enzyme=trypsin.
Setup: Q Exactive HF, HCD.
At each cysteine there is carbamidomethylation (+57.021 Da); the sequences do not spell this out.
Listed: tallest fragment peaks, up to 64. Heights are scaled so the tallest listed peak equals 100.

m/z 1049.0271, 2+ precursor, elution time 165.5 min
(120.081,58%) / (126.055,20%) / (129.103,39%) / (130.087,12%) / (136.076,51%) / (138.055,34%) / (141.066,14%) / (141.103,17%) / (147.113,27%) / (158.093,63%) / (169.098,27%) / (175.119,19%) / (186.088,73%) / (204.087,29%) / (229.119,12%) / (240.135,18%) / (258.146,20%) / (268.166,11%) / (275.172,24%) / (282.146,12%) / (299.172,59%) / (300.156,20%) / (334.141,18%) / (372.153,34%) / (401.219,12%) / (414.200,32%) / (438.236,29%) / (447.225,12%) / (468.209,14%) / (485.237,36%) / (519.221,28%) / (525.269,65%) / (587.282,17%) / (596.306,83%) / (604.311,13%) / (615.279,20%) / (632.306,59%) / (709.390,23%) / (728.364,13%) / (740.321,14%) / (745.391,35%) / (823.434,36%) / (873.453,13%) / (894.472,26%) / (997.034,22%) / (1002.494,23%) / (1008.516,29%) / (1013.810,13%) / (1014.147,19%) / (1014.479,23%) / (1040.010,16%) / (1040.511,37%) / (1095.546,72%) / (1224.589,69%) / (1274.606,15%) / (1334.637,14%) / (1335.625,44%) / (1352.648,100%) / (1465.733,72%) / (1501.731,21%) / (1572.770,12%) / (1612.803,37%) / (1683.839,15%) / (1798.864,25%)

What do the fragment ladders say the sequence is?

The precursor sits at m/z 1049.0271 with charge 2+, so the neutral mass is 2096.040 Da.

y-ion series, C-terminus onward, starting at 19.018 (water plus a proton):
y1 147.113: +128.095 = K
y2 275.172: +128.059 = Q
y3 438.236: +163.064 = Y
y4 525.269: +87.033 = S
y5 596.306: +71.037 = A
y6 709.390: +113.084 = L/I
y7 823.434: +114.044 = N
y8 894.472: +71.038 = A
y9 1008.516: +114.044 = N
y10 1095.546: +87.030 = S
y11 1224.589: +129.043 = E
y12 1352.648: +128.059 = Q
y13 1465.733: +113.085 = L/I
y14 1612.803: +147.070 = F
y15 1683.839: +71.036 = A
y16 1798.864: +115.025 = D
Last y ion to whole peptide (MH+): 298.18 = a stretch of undetermined residues

The b ladder begins at 1.007 (a proton) and is read from the N-terminus:
b2 186.088: +185.081 = perhaps A + N, or G + Q (order unknown)
b3 299.172: +113.084 = L/I
b4 414.200: +115.028 = D
b5 485.237: +71.037 = A
b6 632.306: +147.069 = F
b7 745.391: +113.085 = L/I
b8 873.453: +128.062 = Q
b9 1002.494: +129.041 = E
b(n) 1274.606: +272.112 = a stretch of undetermined residues
b(n) 1501.731: +227.125 = perhaps A + R, or L/I + N, or Q + V (order unknown)
b(n) 1572.770: +71.039 = A

Sequence with mass gaps: [185.081]LDAFLQESNANLASYQK. L = Leu or Ile.

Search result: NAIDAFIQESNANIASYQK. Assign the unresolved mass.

185.081: NA, 185.080 by calculation
Calculated mass 2096.017 Da; observed 2096.040 Da.

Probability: 0.99
Ions assigned:
mz,ion
120.08,immonium F
129.10,y_1-H2O
130.09,y_1-NH3
136.08,immonium Y
147.11,y_1
158.09,a_2
186.09,b_2
229.12,internal-ID
258.15,y_2-NH3
275.17,y_2
282.15,b_3-NH3
299.17,b_3
300.16,internal-AID
334.14,internal-DAF
414.20,b_4
438.24,y_3
447.23,internal-IDAF
468.21,b_5-NH3
485.24,b_5
525.27,y_4
596.31,y_5
604.31,a_6
615.28,b_6-NH3
632.31,b_6
709.39,y_6
728.36,b_7-NH3
745.39,b_7
823.43,y_7
873.45,b_8
894.47,y_8
1002.49,b_9
1008.52,y_9
1040.01,precursor-H2O^2
1040.51,precursor-NH3^2
1095.55,y_10
1224.59,y_11
1274.61,b_12
1334.64,y_12-H2O
1335.63,y_12-NH3
1352.65,y_12
1465.73,y_13
1501.73,b_14
1572.77,b_15
1612.80,y_14
1683.84,y_15
1798.86,y_16